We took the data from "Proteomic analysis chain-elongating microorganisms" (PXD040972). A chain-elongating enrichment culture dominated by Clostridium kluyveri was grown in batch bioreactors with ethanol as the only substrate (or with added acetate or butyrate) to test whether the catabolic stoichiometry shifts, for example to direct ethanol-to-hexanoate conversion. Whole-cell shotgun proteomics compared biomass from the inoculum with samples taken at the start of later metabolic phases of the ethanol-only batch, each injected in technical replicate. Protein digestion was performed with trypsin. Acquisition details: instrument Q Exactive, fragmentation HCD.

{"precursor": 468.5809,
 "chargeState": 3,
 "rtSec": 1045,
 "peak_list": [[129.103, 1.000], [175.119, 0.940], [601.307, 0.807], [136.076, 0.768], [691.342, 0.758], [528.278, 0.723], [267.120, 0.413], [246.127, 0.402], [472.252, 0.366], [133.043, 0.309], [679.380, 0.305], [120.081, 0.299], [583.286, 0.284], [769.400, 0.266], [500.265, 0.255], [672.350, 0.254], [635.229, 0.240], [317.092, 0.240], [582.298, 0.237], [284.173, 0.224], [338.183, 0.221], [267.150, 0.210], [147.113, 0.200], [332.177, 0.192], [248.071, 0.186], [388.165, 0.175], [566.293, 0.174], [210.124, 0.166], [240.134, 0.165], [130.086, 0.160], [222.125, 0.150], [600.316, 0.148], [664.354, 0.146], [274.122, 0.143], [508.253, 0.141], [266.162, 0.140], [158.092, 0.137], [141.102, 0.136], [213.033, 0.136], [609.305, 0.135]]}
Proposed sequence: IREEYLQSTHK (99%)
PTMs: none
Monoisotopic mass: 1402.7205 Da
Mass error: +0.3 ppm
Intensity explained: 41%
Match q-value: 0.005
Precursor neutral mass: 1402.721 Da
Order not fixed by the main ion series: I1-E4, S8-T9
Fragment matches: y1-H2O = 129.103; immonium Y = 136.076; b5 = 691.342; b4 = 528.278; y4 = 472.252; y5-NH3 = 583.286; y5-H2O = 582.298; y2 = 284.173; y1 = 147.113; y1-NH3 = 130.086; y5 = 600.316; y2-H2O = 266.162